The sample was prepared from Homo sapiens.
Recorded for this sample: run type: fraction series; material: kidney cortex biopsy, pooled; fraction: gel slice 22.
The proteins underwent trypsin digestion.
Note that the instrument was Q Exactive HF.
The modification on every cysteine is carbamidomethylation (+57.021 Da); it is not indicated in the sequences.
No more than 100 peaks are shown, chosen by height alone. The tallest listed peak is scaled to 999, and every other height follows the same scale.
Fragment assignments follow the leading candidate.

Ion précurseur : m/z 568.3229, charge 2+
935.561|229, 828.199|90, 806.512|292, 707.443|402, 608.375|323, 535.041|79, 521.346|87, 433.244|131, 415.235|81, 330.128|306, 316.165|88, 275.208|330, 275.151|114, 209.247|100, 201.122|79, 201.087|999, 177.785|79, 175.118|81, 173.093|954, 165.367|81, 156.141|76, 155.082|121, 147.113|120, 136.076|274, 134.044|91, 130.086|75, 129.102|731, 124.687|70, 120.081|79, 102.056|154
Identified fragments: 147.113 is y1 +K, 275.208 is y2 +K, 521.346 is y4 +FV, 608.375 is y5 +S, 707.443 is y6 +V, 806.512 is y7 +V, 935.561 is y8 +E, 201.087 is b2 +AE, 330.128 is b3 +E, 129.102 is y1-H2O, 130.086 is y1-NH3, 173.093 is a2, 433.244 is int. VVSF, 102.056 is immonium E, 120.081 is immonium F
What it could be:
1) AEEVVSFVKK - confident
Modifications: none
Elemental formula: C52H86N12O16
Theoretical neutral mass: 1134.6285 Da
Explained intensity: 78%
Protein's organism: Homo sapiens
Neutral mass: 1134.631 Da
Residues the ladder does not order: A1-E2, F7-V8